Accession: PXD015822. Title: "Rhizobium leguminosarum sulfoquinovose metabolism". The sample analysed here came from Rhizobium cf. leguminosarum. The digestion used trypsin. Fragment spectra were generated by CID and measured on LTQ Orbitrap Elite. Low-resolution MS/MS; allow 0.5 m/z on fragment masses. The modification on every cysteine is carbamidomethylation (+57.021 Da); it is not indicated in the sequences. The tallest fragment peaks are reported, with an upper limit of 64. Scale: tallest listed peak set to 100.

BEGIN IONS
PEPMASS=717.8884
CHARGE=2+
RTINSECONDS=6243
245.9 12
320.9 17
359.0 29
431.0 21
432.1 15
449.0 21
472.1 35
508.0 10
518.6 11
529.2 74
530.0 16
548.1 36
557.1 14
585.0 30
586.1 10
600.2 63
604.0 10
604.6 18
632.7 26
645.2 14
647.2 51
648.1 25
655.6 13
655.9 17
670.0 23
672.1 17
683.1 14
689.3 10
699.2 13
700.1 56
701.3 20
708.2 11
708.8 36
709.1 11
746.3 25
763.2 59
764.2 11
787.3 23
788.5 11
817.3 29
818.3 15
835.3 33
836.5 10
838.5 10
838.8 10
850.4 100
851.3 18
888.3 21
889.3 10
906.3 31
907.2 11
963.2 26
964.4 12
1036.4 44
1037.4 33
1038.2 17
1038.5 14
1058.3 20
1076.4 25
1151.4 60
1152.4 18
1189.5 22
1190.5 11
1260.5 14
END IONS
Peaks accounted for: y2 (245.9), y3 (359.0), y4 (472.1), y5 (529.2), y6 (600.2), y7 (763.2), y8 (850.4), y9 (1036.4), y9^2 (518.6), y10 (1151.4), y11^2 (632.7), y12^2 (689.3), b5 (585.0), b6 (672.1), b7 (835.3), b8 (906.3), b9 (963.2), b10 (1076.4), b11 (1189.5), b12 (1260.5), b7-H2O (817.3), b8-H2O (888.3), b10-H2O (1058.3), a5 (557.1), precursor-H2O^2 (708.8), y5 13C (530.0), b5 13C (586.1), y7 13C (764.2), b7-H2O 13C (818.3), y8 13C (851.3), b8-H2O 13C (889.3), b8 13C (907.2), b9 13C (964.4), y9 13C (1037.4), y10 13C (1152.4), b11 13C (1190.5)
Putative peptide: GLIDWSYAGLLAR (prob. 99%)
PTMs: none
Elemental formula: C67H103N17O18
Calculated mass: 1433.7667 Da
Explained intensity: 65%
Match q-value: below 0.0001
Precursor neutral mass: 1433.762 Da